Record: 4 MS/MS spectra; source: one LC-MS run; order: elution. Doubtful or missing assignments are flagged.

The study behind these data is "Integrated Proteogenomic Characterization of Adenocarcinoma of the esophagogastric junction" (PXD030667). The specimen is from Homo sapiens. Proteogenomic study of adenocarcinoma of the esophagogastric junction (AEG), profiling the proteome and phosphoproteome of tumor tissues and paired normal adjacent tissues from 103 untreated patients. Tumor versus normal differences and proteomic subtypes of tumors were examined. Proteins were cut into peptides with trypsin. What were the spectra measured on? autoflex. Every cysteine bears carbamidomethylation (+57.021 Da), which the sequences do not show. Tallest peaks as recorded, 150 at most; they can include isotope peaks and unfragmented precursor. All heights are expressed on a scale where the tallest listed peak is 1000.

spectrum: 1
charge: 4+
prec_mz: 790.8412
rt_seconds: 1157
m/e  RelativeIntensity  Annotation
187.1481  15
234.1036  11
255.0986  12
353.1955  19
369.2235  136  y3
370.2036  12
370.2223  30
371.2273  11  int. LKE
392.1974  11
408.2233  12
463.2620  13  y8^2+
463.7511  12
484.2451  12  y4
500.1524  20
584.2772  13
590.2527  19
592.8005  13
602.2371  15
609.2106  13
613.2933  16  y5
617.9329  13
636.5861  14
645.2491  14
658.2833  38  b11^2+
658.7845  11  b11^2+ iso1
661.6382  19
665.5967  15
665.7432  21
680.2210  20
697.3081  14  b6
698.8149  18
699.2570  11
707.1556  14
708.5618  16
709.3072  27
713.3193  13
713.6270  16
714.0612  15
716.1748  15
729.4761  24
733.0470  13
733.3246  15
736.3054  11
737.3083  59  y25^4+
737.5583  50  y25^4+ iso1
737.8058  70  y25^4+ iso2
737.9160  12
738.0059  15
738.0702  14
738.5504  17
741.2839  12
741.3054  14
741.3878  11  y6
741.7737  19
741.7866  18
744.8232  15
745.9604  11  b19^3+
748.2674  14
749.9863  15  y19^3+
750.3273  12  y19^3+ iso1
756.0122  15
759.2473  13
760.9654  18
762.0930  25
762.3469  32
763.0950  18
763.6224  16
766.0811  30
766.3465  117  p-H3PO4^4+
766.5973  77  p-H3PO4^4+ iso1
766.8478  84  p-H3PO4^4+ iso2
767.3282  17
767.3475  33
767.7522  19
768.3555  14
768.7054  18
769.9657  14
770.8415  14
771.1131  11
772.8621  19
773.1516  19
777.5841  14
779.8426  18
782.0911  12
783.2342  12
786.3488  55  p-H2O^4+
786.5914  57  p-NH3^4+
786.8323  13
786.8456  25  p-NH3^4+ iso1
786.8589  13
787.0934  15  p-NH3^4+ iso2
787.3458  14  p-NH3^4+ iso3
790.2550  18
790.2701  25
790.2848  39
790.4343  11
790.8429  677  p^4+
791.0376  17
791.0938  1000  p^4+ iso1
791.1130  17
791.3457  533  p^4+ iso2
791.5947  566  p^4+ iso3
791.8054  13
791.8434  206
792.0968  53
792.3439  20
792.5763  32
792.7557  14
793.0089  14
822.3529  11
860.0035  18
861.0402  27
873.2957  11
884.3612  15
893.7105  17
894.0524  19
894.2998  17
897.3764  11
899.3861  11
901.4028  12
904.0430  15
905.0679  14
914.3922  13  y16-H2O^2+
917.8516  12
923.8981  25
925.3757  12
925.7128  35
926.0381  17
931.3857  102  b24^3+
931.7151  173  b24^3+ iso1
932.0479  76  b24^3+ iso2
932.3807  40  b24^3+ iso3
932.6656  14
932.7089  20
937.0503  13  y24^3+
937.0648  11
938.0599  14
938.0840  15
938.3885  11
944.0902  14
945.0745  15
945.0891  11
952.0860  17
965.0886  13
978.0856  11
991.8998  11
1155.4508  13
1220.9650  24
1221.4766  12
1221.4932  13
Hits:
1) TLHTEDTDHQHTAS[+79.9663]HGEEEALKEDPPR, 0.65
2) TLHTEDTDHQHT[+79.9663]ASHGEEEALKEDPPR, 0.15
Same sequence; the site is what is uncertain.

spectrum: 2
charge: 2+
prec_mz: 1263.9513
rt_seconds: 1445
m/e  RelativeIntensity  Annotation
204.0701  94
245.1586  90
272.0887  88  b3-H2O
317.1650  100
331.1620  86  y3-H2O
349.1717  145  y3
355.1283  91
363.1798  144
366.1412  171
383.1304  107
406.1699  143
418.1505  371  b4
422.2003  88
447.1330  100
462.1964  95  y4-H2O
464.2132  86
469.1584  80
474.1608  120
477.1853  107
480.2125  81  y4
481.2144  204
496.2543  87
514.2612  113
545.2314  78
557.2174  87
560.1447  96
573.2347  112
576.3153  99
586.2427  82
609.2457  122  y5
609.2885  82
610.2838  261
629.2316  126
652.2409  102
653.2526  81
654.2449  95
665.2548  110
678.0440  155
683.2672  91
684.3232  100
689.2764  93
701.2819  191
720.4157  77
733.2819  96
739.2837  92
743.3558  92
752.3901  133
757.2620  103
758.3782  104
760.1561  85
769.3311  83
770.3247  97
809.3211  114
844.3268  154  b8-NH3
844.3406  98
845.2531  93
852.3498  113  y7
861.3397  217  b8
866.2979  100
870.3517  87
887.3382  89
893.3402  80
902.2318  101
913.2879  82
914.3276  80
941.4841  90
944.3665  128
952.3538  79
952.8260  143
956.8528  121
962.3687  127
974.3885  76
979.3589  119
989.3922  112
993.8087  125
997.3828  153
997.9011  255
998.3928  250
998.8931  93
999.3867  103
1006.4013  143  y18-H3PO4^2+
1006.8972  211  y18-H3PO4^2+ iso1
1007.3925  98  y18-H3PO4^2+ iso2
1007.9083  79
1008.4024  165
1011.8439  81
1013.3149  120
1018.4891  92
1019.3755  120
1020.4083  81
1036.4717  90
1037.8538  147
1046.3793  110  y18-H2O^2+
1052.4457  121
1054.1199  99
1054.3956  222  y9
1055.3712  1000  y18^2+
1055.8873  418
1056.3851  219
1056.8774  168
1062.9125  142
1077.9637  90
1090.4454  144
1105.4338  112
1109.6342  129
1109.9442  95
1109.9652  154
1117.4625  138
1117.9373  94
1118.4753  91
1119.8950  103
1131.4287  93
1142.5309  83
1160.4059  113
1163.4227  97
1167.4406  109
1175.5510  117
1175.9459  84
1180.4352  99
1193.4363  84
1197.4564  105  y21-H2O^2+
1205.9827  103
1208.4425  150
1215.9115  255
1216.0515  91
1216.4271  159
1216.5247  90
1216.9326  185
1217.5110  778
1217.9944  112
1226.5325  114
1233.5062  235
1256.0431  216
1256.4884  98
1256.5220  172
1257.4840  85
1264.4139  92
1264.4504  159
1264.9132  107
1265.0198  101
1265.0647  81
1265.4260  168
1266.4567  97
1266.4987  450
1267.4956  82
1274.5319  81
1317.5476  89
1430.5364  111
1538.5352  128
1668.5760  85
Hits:
1) DSSQPSCVEQS[+79.9663]TSSDENEMSDK, 0.35
2) DSSQPSCVEQSTS[+79.9663]SDENEMSDK, 0.35
3) DSSQPSCVEQST[+79.9663]SSDENEMSDK, 0.15
Same sequence; the site is what is uncertain.

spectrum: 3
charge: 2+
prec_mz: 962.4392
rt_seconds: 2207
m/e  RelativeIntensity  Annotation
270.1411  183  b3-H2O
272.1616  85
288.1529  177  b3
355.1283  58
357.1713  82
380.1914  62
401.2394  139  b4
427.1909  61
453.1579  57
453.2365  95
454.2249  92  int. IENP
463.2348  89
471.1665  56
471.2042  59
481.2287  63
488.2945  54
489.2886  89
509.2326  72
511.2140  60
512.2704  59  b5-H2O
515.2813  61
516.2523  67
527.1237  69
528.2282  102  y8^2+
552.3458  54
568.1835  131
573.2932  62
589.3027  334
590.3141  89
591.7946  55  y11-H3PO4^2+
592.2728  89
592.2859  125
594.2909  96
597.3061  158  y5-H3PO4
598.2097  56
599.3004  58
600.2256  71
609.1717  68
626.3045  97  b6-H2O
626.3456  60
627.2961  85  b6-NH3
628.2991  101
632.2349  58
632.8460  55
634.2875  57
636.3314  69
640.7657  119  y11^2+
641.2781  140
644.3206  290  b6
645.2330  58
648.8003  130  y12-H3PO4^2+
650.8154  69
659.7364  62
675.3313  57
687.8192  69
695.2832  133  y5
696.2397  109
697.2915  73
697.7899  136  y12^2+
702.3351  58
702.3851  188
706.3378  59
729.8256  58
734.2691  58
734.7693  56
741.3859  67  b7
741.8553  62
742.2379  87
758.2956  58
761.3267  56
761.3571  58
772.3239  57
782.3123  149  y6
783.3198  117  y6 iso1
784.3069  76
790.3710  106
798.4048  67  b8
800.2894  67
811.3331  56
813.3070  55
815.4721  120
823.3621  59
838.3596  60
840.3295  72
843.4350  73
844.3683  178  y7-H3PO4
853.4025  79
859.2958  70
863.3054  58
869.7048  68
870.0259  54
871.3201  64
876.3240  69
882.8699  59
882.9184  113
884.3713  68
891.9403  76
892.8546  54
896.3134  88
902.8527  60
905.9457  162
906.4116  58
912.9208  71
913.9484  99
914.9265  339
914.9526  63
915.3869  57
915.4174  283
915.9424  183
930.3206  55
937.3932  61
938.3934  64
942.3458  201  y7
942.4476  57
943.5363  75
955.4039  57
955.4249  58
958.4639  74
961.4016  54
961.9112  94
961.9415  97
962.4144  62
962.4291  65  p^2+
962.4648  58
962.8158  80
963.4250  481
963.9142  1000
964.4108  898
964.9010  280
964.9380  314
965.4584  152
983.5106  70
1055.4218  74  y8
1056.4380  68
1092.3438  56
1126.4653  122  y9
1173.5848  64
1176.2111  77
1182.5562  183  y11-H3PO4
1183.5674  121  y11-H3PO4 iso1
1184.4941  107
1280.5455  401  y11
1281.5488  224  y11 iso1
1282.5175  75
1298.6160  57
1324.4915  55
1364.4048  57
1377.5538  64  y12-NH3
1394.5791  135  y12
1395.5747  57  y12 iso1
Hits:
1) STVIENPGALCSPQS[+79.9663]QR, 0.98

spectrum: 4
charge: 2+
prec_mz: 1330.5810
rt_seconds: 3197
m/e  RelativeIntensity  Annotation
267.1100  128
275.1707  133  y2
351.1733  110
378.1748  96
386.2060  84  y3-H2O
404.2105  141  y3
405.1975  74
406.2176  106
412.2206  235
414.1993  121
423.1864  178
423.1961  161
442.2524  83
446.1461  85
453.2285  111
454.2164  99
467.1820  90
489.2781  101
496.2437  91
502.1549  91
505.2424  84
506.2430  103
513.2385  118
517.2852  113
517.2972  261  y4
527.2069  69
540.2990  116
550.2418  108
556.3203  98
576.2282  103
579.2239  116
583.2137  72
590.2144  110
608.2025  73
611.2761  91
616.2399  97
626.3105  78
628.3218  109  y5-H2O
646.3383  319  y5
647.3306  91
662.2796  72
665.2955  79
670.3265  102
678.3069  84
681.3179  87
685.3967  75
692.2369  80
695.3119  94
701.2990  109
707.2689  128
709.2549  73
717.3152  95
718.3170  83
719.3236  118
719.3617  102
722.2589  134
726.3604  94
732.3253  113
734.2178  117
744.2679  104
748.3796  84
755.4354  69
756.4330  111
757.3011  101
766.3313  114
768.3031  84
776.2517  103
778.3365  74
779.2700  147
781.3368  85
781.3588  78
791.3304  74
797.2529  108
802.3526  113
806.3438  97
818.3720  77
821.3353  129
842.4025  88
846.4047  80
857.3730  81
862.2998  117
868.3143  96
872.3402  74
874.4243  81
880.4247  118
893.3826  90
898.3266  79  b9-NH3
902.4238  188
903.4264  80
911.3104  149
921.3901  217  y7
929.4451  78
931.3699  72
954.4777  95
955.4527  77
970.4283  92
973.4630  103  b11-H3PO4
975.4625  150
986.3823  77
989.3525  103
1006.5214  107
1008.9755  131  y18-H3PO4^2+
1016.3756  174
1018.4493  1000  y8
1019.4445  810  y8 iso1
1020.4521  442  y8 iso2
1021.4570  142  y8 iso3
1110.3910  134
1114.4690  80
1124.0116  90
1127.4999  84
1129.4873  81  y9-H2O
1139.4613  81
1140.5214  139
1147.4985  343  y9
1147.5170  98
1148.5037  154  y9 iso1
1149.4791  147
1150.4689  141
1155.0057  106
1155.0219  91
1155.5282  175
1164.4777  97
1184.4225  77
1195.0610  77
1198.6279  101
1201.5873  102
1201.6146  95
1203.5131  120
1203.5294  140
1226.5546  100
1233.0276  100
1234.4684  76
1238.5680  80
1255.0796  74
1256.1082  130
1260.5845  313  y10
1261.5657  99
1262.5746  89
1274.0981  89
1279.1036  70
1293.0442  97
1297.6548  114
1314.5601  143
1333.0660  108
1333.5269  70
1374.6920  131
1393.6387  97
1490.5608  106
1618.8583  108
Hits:
1) NTSVGSTS[+79.9663]TGVESILEPCDEIEQK, 0.25
2) NTSVGSTSTGVES[+79.9663]ILEPCDEIEQK, 0.20
3) NTS[+79.9663]VGSTSTGVESILEPCDEIEQK, 0.10
4) NTSVGS[+79.9663]TSTGVESILEPCDEIEQK, 0.10
Same sequence; the site is what is uncertain.